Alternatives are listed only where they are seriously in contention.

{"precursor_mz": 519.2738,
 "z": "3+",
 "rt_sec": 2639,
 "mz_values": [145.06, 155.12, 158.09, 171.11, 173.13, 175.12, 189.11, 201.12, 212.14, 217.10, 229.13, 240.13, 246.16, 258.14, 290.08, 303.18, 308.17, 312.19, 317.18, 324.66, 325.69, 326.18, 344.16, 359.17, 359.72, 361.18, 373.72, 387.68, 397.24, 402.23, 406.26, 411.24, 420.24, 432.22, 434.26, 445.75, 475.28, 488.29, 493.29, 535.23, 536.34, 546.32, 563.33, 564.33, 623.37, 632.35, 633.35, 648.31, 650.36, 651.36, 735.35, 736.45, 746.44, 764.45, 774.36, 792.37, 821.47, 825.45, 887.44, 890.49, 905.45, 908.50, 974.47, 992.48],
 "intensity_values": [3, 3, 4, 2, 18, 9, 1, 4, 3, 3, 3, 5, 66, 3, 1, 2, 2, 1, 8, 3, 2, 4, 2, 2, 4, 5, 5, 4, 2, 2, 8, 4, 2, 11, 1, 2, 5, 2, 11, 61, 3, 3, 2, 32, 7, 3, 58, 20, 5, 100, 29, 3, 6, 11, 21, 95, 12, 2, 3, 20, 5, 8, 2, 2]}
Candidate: (+304.21)-TSASIGSLCADAR (99%)
PTMs: a TMTpro tag on the N-terminus
Chemical formula: C57[13C]7H111N17[15N]2O23S
Theoretical neutral mass: 1554.7996 Da
Precursor mass error: -0.0 ppm
Explained intensity: 92%
Bond coverage: 12 of 12
Neutral mass: 1554.800 Da
Fragment annotation: 145.06 = int. GS; 158.09 = y1-17; 171.11 = int. IG; 173.13 = int. SI-28; 175.12 = y1; 189.11 = int. LC-28; 201.12 = int. SI; 217.10 = int. LC; 229.13 = y2-17; 240.13 = int. SIG-18; 246.16 = y2; 258.14 = int. SIG; 290.08 = int. CAD; 324.66 = y6^2+; 344.16 = y3-17; 359.17 = y7-18^2+; 361.18 = y3; 387.68 = y8-18^2+; 406.26 = b1; 432.22 = y4; 475.28 = b2-18; 493.29 = b2; 535.23 = y5; 536.34 = a3; 546.32 = b3-18; 564.33 = b3; 623.37 = a4; 633.35 = b4-18; 648.31 = y6; 651.36 = b4; 735.35 = y7; 736.45 = a5; 746.44 = b5-18; 764.45 = b5; 774.36 = y8-18; 792.37 = y8; 821.47 = b6; 887.44 = y9-18; 890.49 = b7-18; 905.45 = y9; 908.50 = b7; 974.47 = y10-18; 992.48 = y10

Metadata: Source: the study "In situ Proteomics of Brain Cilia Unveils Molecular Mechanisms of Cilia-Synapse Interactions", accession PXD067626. This one is from Mus musculus. Sample conditions: extract: streptavidin-enriched biotinylated proteins; fraction: fraction 4. Protease for the digest: trypsin. Fragmented by HCD.